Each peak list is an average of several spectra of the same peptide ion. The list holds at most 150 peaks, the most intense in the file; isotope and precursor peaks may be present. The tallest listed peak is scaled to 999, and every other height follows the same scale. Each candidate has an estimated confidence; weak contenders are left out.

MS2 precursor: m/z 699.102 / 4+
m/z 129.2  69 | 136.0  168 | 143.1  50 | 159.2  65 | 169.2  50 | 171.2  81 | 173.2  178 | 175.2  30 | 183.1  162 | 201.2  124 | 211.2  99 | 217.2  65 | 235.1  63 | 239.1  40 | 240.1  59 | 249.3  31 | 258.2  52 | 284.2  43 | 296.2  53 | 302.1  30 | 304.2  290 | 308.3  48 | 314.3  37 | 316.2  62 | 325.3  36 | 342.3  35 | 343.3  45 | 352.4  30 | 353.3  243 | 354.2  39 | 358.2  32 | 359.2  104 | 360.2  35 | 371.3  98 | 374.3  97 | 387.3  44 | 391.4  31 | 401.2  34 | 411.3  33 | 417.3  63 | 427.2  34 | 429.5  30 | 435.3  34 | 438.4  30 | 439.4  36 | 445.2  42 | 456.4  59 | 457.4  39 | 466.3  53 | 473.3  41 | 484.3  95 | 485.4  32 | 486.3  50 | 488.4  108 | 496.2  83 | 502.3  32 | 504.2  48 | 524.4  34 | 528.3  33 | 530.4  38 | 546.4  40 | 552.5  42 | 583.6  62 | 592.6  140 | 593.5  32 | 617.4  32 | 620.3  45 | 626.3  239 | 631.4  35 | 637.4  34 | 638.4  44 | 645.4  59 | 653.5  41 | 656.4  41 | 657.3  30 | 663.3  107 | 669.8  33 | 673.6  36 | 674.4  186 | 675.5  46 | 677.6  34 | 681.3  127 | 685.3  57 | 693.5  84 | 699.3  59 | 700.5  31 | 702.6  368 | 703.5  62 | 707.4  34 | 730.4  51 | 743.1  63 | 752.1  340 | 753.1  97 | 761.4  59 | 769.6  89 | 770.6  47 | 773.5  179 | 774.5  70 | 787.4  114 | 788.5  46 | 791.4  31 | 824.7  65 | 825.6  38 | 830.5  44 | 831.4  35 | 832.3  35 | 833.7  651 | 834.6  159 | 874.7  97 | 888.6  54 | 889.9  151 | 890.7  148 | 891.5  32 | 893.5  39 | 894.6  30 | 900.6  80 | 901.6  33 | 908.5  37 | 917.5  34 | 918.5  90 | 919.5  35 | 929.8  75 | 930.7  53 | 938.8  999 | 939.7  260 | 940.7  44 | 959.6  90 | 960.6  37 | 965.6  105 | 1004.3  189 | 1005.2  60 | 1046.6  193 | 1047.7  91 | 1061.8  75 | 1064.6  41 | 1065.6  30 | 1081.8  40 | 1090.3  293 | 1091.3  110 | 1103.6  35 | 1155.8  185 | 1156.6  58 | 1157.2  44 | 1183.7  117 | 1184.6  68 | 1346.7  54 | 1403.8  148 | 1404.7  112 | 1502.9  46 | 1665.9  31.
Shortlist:
  LGISIMGDMPIYVGYHSADVWANRK (confidence 99%)
Molecular formula: C126H193N33O35S2; Bonds covered: 20 of 24; Residues whose order the peaks leave open: L1-G2, G7-D8, N23-K25
Ions assigned: {"136.0": "imm Y", "159.2": "imm W", "171.2": "b2", "284.2": "b3", "353.3": "b4-H2O", "354.2": "b4-H2O iso1", "371.3": "b4", "417.3": "y3", "466.3": "b5-H2O", "484.3": "b5", "485.4": "b5 iso1", "488.4": "y4", "592.6": "y10^2+", "626.3": "y16^3+", "656.4": "y5-H2O", "674.4": "y5", "675.5": "y5 iso1", "693.5": "y12-H2O^2+", "702.6": "y12^2+", "752.1": "y13^2+", "773.5": "y6", "774.5": "y6 iso1", "787.4": "b8", "788.5": "b8 iso1", "833.7": "y14^2+", "874.7": "b16^2+", "888.6": "y7", "889.9": "y15^2+", "918.5": "b9", "919.5": "b9 iso1", "938.8": "y16^2+", "959.6": "y8", "960.6": "y8 iso1", "1004.3": "y17^2+", "1046.6": "y9", "1047.7": "y9 iso1", "1090.3": "y19^2+", "1155.8": "y20^2+", "1183.7": "y10", "1184.6": "y10 iso1", "1346.7": "y11", "1403.8": "y12", "1404.7": "y12 iso1", "1502.9": "y13", "1665.9": "y14"}

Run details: In terms of species, the sample is from Zea mays. Fragmentation: HCD. The fragment scans are low resolution (about ±0.5 m/z).